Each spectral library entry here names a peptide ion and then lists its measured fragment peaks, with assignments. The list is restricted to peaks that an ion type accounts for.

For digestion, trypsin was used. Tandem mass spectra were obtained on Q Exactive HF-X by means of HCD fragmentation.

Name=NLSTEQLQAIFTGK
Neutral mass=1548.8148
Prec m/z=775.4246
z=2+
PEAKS
101.073  98 (Imm-Q)
120.082  94 (Imm-F)
129.104  112 (y1-H2O)
130.088  73 (y1-NH3)
147.115  183 (y1)
200.141  999 (a2)
204.137  179 (y2)
211.111  59 (b2-NH3)
228.137  631 (b2)
297.160  81 (b3-H2O)
305.186  211 (y3)
315.171  93 (b3)
398.210  69 (b4-H2O)
452.256  426 (y4)
565.341  143 (y5)
618.375  131 (y6-H2O)
636.381  165 (y6)
747.416  71 (y7-NH3)
764.439  189 (y7)
877.531  200 (y8)
1005.587  151 (y9)
1134.627  125 (y10)
1235.679  160 (y11)
1322.712  330 (y12)
END
ID confidence: 99%

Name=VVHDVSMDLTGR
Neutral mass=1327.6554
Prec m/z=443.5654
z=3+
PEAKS
104.055  525 (Imm-M)
110.073  165 (Imm-H)
158.095  999 (y1-NH3)
171.151  110 (a2)
175.121  505 (y1)
232.143  311 (y2)
316.165  83 (y3-NH3)
333.192  962 (y3)
336.208  169 (b3)
352.165  142 (int(VHD))
439.197  82 (int(HDVS))
446.278  614 (y4)
451.236  325 (b4)
543.296  133 (y5-H2O)
550.306  241 (b5)
561.306  783 (y5)
619.327  283 (b6-H2O)
637.338  327 (b6)
692.351  95 (y6)
883.407  169 (b8)
END
ID confidence: 99%

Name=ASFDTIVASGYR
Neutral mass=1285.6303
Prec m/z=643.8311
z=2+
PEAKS
120.083  577 (Imm-F)
131.083  88 (a2)
136.077  15 (Imm-Y)
159.079  143 (b2)
171.115  16 (int(VA))
175.121  75 (y1)
187.147  45 (int(TI-CO))
197.131  28 (int(TI-H2O))
207.116  63 (int(SF-CO))
215.142  40 (int(TI))
217.083  57 (int(DT))
235.111  64 (int(SF))
263.106  117 (int(FD))
288.138  110 (b3-H2O)
306.149  17 (b3)
312.160  29 (int(DTI-H2O))
330.171  18 (int(DTI))
338.188  16 (y2)
346.144  79 (int(FDT-H2O))
350.139  89 (int(SFD))
364.155  110 (int(FDT))
395.209  90 (y3)
421.177  95 (b4)
424.742  15 (y8-H2O^2)
451.187  31 (int(SFDT))
465.216  23 (y4-NH3)
482.243  237 (y4)
504.214  90 (b5-H2O)
522.225  98 (b5)
536.255  30 (y5-NH3)
553.280  528 (y5)
555.789  25 (y10-H2O^2)
617.302  67 (b6-H2O)
635.317  55 (p-NH3^2)
652.349  999 (y6)
765.435  381 (y7)
848.467  15 (y8-H2O)
866.484  325 (y8)
963.505  65 (y9-H2O)
981.512  321 (y9)
1110.577  18 (y10-H2O)
1128.584  90 (y10)
END
ID confidence: 99%